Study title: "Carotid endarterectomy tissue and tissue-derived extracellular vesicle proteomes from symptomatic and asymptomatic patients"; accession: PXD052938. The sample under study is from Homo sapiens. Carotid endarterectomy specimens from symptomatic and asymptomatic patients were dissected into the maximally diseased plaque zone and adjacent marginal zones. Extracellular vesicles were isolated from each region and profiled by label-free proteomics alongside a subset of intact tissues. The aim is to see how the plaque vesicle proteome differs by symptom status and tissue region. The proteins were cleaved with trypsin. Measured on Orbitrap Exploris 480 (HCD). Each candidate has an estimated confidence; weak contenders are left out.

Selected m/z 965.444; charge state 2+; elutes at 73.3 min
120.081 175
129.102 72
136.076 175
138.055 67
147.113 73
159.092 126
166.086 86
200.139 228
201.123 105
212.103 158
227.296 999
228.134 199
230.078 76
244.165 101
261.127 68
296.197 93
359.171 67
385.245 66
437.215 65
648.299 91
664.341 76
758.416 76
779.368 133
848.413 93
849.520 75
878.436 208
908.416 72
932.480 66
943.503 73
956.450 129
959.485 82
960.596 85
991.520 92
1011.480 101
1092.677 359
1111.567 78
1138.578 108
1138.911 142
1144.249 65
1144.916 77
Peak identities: 147.113 -> y1 +K, 648.299 -> y5, 848.413 -> y7 +SI, 1011.480 -> y8 +Y, 228.134 -> b2 +NL, 129.102 -> y1-H2O, 201.123 -> y2-NH3, 200.139 -> a2, 956.450 -> prec-H2O^2, 120.081 -> imm F, 136.076 -> imm Y, 159.092 -> imm W
Candidates, best first:
* NLTDFAEQYSIQ(deam)DWAK (moderate)
Neutral mass: 1928.873 Da